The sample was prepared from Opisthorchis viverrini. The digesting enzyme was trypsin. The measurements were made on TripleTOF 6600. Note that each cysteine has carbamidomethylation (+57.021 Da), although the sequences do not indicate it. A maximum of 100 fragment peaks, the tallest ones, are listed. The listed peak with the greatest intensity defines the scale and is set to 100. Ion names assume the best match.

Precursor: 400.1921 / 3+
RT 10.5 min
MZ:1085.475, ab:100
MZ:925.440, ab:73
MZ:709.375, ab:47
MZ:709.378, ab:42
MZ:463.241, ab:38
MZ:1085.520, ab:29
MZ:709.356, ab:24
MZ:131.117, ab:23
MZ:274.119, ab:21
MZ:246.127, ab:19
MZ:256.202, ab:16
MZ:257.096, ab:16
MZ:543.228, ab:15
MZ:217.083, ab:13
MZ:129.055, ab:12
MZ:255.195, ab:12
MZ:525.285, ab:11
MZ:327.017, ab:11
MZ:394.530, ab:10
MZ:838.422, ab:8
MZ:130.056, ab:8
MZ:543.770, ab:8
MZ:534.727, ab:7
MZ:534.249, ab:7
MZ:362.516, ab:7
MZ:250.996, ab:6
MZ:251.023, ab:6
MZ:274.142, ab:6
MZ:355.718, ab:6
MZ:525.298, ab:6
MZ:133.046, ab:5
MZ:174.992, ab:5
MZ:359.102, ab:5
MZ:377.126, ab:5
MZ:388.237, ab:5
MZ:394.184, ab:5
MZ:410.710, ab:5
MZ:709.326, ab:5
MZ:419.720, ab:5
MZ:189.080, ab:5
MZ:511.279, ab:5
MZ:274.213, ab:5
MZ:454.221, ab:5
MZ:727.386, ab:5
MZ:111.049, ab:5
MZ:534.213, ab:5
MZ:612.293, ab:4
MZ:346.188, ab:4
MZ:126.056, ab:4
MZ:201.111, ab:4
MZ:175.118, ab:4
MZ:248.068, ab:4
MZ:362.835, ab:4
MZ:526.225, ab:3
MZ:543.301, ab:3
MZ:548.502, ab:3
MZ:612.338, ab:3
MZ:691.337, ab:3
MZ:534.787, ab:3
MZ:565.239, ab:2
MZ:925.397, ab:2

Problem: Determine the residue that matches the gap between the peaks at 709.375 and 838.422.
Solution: The residue matching the gap of 129.047 is glutamate (E), residue mass 129.043.

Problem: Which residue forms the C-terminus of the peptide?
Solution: Arginine (R)

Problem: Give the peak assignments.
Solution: 175.12 -> y1 +R, 388.24 -> y3 +NV, 525.29 -> y4 +H, 709.38 -> y6 +PS, 838.42 -> y7 +E, 419.72 -> y7++, 925.44 -> y8 +S, 1085.48 -> y9 +C, 274.12 -> b2 +LC, 925.40 -> b8, 346.19 -> y6-H2O++, 410.71 -> y7-H2O++, 454.22 -> y8-H2O++, 534.73 -> y9-NH3++, 246.13 -> a2, 394.18 -> precursor-H2O+++, 217.08 -> internal SE, 248.07 -> internal CS

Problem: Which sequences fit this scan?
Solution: LCSEPSHNVR
Estimated confidence: 0.99

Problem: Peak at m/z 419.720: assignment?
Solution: The m/z 419.720 peak is y7++, meaning the last 7 residues (EPSHNVR), charge 2+.

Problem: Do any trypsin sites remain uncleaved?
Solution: None were missed.